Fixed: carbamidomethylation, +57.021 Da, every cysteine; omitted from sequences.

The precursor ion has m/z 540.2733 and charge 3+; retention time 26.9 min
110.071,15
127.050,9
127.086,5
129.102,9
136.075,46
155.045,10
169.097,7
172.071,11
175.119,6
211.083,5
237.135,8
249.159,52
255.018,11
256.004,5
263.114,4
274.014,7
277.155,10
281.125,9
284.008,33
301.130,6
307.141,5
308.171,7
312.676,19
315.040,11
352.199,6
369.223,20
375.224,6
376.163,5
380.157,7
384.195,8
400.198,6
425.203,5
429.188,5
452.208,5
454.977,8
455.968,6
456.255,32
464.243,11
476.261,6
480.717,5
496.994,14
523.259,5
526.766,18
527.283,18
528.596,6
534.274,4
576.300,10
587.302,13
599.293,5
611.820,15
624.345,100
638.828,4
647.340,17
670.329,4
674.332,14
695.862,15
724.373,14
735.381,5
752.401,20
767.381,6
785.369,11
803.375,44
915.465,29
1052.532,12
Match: GNGPAAVHYQPASPPR (confidence 0.99)
Modified residues: none
Theoretical neutral mass: 1617.8012 Da
Cleavages seen: 12 of 15
Protein: Protein N-terminal glutamine amidohydrolase (NTAQ1, Q96HA8)
Location: 3-18
Taxon: Homo sapiens
Order not fixed by the main ion series: G1-N2, P11-A12
Marked peaks:
H immonium: 110.07
Y immonium: 136.08
b2-NH3: 155.05
internal PA: 169.10
b2: 172.07
y1: 175.12
b3-H2O: 211.08
internal VH: 237.14
internal HY: 301.13
internal AVH: 308.17
y6 2+: 312.68
y3-NH3: 352.20
y3: 369.22
b5-NH3: 380.16
internal VHY: 400.20
b9-H2O 2+: 425.20
internal HYQ: 429.19
y4: 456.26
y13 3+: 464.24
internal PAAVH: 476.26
y9 2+: 526.77
parent-H2O 3+: 534.27
y10 2+: 576.30
y11 2+: 611.82
y6: 624.35
y12-NH3 2+: 638.83
y12 2+: 647.34
y13 2+: 695.86
y14 2+: 724.37
y7-NH3: 735.38
y7: 752.40
y8: 915.47
y9: 1052.53

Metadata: Taxon: Homo sapiens. Fragmented using HCD.